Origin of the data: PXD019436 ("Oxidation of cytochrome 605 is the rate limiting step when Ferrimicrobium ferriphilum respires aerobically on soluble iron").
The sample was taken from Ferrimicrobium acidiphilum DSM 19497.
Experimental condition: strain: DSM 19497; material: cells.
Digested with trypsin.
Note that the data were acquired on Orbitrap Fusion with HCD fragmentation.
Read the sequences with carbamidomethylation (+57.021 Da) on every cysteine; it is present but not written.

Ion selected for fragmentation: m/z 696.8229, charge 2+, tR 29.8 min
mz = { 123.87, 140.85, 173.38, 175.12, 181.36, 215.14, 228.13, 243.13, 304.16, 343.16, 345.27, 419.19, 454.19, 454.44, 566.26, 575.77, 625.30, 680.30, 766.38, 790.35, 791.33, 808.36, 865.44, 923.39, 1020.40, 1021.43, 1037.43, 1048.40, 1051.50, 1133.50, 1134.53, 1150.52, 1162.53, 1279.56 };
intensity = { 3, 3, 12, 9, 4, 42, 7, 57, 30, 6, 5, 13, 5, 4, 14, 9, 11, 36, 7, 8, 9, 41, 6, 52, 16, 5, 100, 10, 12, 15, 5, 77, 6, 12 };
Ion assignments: [(175.12, "y1 +R"), (304.16, "y2 +E"), (419.19, "y3 +D"), (566.26, "y4 +F"), (680.30, "y5 +N"), (808.36, "y6 +Q"), (923.39, "y7 +D"), (1037.43, "y8 +N"), (1150.52, "y9 +L"), (575.77, "y9²⁺"), (1279.56, "y10 +E"), (243.13, "b2 +LE"), (790.35, "y6-H2O"), (791.33, "y6-NH3"), (1020.40, "y8-NH3"), (1133.50, "y9-NH3"), (215.14, "a2"), (228.13, "int LN"), (343.16, "int LND")]
Assignment: LELNDQNFDER 0.99
Modified residues: none
Formula: C58H89N17O23
Calculated monoisotopic mass: 1391.6317 Da
Precursor mass error: -0.3 ppm
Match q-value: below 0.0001
Protein match: Thioredoxin (trxA2, A0A0D8FT52)
Residues: 6-16
Protein's organism: Ferrimicrobium acidiphilum